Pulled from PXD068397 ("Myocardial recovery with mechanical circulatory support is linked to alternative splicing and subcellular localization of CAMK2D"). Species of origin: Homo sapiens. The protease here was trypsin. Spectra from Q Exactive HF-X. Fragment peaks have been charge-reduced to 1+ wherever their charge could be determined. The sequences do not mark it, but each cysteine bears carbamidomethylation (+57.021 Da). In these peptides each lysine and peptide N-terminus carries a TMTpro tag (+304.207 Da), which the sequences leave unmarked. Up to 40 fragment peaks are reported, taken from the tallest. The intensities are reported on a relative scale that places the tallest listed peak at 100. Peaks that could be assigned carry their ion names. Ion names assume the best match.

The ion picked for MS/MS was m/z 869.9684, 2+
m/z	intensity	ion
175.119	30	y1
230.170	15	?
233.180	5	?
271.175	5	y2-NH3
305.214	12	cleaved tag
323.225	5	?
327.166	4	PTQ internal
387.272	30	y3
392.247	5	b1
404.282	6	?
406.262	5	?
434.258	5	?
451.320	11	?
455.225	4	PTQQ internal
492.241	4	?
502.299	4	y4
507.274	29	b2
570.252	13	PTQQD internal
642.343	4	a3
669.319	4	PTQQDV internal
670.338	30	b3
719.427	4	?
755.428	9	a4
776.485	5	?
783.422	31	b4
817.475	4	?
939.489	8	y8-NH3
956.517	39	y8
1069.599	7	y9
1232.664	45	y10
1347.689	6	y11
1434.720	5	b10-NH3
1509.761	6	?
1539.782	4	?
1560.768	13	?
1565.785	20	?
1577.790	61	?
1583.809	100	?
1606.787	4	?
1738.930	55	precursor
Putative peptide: SDYIPTQQDVLR - 99%
Modified residues: only the fixed ones
Elemental formula: C70[13C]7H124N18[15N]2O25
Precursor error: +0.0 ppm
Explained intensity: 58%
Backbone bonds with an ion: 7 of 11
From protein: Guanine nucleotide-binding protein G(i) subunit alpha-2 (GNAI2, P04899)
Position in protein: 166-177
Termini: one end was not made by the enzyme
Residues the ladder does not order: P5-Q8, V10-L11